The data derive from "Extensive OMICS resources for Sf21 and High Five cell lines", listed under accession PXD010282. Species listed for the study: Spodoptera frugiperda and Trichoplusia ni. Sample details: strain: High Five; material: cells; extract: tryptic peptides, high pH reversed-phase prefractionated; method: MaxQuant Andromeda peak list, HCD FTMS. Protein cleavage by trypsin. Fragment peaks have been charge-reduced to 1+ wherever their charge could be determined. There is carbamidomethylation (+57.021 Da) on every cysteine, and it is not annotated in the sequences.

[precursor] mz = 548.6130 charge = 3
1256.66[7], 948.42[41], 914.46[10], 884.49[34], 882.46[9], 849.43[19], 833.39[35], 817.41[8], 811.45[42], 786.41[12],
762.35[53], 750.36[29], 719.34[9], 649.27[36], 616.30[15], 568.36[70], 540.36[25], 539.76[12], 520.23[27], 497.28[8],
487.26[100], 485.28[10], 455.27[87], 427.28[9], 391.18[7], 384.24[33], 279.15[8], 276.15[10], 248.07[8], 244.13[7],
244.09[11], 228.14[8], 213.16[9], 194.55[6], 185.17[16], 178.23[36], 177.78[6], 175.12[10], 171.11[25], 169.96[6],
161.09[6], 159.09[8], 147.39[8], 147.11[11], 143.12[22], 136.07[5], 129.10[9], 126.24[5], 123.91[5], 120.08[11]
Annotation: 147.11 y1 +K, 276.15 y2 +E, 391.18 y3 +N(deam), 520.23 y4 +E, 649.27 y5 +E, 762.35 y6 +L, 833.39 y7 +A, 948.42 y8 +D, 384.24 b3 +RQV, 455.27 b4 +A, 228.14 b4++, 568.36 b5 +L, 811.45 b7 +QD, 129.10 y1-H2O, 427.28 a4, 540.36 a5, 143.12 int. VA-CO, 171.11 int. VA, 244.09 int. QD
Candidates:
- RQVALQDALEEN(deam)EK	98%
Bonds covered: 11 of 13
Precursor neutral mass: 1642.817 Da
Order not shown by the fragments: R1-V3